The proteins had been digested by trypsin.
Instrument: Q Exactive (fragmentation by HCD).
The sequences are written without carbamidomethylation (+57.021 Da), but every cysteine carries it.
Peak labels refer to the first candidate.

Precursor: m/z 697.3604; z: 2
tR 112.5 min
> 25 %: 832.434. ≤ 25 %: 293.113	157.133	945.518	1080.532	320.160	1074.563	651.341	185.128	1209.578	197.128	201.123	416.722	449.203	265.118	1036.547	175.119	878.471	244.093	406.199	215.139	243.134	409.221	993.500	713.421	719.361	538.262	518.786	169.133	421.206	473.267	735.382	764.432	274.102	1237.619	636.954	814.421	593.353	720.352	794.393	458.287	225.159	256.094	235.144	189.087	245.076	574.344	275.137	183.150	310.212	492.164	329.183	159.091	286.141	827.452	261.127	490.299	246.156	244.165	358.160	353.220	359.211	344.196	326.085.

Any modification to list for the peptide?
No modification to report.

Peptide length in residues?
Peptide length = 12 residues.

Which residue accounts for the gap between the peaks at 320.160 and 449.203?
Observed difference: 129.043. Matching residue: glutamate (E). Residue mass: 129.043.

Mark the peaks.
m/z 175.119: y1+ +R
m/z 490.299: y4+ +TTL
m/z 735.382: y6+ +MN
m/z 832.434: y7+ +P
m/z 416.722: y7++
m/z 945.518: y8+ +L
m/z 473.267: y8++
m/z 1074.563: y9+ +E
m/z 1237.619: y10+ +Y
m/z 320.160: b3+ +GVY
m/z 449.203: b4+ +E
m/z 814.421: y7-H2O+
m/z 421.206: a4+
m/z 197.128: internal TL-H2O
m/z 215.139: internal TL
m/z 243.134: internal EL
m/z 265.118: internal YE-CO
m/z 293.113: internal YE
m/z 406.199: internal YEL

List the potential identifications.
GVYELPMNTTLR (99%)